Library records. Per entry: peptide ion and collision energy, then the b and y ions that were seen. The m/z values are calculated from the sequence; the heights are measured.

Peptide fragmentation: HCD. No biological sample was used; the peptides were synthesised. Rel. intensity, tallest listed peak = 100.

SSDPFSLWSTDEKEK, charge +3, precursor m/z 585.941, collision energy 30
147.113;7 [y1]
175.071;28 [b2]
276.155;5 [y2]
290.098;13 [b3]
375.187;2 [y6^2]
404.250;7 [y3]
418.703;2 [y7^2]
511.743;7 [y8^2]
533.293;14 [y4]
568.285;8 [y9^2]
611.801;14 [y10^2]
621.251;2 [b6]
648.320;10 [y5]
685.335;18 [y11^2]
733.862;100 [y12^2]
749.368;16 [y6]
791.375;40 [y13^2]
834.891;8 [y14^2]
836.400;51 [y7]
1022.479;46 [y8]
1135.563;12 [y9]
1222.595;23 [y10]
1369.663;5 [y11]

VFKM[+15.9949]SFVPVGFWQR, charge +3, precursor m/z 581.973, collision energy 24
247.144;3 [b2]
378.691;9 [b6^2]
428.225;8 [b7^2]
445.238;100 [y7^2]
476.752;7 [b8^2]
489.257;7 [y3]
494.772;4 [y8^2]
609.307;16 [b5]
636.325;6 [y4]
693.347;54 [y5]
749.387;3 [y12^2]
756.375;24 [b6]
792.415;17 [y6]
822.921;1 [y13^2]
855.443;38 [b7]
889.468;81 [y7]

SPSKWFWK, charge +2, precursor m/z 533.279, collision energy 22
147.113;40 [y1]
185.092;33 [b2]
272.124;7 [b3]
333.192;31 [y2]
400.219;20 [b4]
441.237;100 [y6^2]
460.227;8 [b7^2]
480.261;20 [y3]
489.763;88 [y7^2]
586.298;9 [b5]
666.340;53 [y4]
733.367;38 [b6]
794.435;19 [y5]
881.467;73 [y6]
919.446;76 [b7]